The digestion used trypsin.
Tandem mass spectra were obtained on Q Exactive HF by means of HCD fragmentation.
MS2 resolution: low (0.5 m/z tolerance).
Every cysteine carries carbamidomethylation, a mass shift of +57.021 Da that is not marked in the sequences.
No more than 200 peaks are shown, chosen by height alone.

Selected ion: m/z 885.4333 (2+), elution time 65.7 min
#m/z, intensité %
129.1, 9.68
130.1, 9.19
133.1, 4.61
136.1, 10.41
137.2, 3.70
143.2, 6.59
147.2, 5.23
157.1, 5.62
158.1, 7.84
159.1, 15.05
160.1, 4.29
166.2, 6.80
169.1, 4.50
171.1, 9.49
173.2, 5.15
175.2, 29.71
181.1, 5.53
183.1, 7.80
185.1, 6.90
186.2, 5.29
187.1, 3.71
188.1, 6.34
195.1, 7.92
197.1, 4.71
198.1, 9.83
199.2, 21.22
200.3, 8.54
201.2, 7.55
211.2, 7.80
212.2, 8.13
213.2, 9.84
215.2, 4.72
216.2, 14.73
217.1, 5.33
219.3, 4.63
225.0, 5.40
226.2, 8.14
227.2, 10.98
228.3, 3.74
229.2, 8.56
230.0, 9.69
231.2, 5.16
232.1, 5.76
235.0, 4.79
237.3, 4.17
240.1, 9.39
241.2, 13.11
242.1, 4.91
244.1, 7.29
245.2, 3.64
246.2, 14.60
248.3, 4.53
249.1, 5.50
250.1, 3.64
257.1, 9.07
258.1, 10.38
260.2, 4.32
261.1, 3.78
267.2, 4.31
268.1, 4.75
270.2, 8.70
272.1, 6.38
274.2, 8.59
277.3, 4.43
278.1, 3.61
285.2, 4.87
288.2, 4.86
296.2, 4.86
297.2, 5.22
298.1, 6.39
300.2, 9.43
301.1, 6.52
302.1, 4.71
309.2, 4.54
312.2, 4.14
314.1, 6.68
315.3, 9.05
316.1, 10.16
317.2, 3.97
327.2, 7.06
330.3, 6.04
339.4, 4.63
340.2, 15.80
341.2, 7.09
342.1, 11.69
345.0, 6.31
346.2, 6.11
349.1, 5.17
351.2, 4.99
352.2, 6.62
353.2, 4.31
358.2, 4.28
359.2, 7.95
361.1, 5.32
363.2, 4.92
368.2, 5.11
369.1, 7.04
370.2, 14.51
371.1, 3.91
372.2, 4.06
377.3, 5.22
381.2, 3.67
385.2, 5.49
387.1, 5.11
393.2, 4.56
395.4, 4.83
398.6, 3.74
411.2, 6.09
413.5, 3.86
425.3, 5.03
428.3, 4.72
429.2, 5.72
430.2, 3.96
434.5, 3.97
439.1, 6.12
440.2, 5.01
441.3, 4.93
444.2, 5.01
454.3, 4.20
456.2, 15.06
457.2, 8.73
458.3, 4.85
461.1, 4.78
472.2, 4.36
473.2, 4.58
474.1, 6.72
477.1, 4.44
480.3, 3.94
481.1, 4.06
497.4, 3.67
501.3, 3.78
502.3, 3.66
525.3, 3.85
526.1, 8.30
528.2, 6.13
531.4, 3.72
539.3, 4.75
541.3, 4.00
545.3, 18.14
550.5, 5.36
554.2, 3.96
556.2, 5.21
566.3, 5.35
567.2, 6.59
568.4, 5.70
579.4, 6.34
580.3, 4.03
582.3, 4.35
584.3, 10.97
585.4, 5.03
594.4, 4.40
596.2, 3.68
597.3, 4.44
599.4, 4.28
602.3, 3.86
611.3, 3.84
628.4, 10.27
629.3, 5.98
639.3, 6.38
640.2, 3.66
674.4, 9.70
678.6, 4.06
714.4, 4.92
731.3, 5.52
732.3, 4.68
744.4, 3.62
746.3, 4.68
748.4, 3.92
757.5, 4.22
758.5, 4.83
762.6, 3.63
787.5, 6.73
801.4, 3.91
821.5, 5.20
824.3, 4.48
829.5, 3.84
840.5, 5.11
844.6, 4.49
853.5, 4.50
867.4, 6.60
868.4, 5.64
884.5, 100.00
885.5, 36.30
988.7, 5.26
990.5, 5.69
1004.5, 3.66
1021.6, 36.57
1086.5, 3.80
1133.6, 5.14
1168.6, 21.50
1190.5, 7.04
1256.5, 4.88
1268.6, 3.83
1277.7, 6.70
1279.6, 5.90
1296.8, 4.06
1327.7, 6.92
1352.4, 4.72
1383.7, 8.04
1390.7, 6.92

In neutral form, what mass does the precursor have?
1768.852 Da, obtained as 2 × (m/z − 1.00728).

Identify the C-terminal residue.
Arginine, R.

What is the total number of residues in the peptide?
Peptide length = 14 residues.

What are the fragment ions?
- 157.1: y1-18
- 158.1: y1-17
- 159.1: imm. W
- 175.2: y1
- 230.0: a2
- 240.1: b2-18
- 241.2: b2-17
- 246.2: y2
- 258.1: b2
- 369.1: b3-18
- 370.2: b3-17
- 371.1: b3-17 isotope
- 387.1: b3
- 456.2: b4-18
- 474.1: b4
- 545.3: y4
- 602.3: b5
- 674.4: y5
- 731.3: b6-18
- 787.5: y6
- 1021.6: y8
- 1168.6: y9
- 1296.8: y10
- 1383.7: y11

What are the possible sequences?
1) QEESQFHPLEWLAR: 0.99